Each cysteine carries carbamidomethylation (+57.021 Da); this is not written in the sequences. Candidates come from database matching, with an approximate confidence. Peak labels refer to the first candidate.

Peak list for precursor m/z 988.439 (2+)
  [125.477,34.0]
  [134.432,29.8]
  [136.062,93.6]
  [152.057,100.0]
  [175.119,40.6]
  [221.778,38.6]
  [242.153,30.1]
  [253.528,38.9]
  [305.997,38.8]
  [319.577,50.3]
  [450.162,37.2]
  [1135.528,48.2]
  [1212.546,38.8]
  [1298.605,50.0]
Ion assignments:
175.119: y1+
1135.528: y11+
1298.605: y12+
450.162: b4+
Proposed sequence: DGNYDIYGMDIGSSAIER
How sure: 60%
Lower-ranked matches: anything else, probability 40%

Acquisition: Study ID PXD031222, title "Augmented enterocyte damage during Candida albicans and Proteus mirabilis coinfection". Species listed for the study: Candida albicans and Proteus mirabilis HI4320. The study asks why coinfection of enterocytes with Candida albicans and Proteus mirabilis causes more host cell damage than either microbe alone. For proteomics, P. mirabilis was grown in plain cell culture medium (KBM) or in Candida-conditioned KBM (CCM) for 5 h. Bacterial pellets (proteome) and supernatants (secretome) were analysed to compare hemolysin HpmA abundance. Sample details: strain: HI4320; medium: KBM cell culture medium; treatment: none (unconditioned medium); time: 5 h. Digestion enzyme: trypsin. Mass spectrometer used: Q Exactive HF.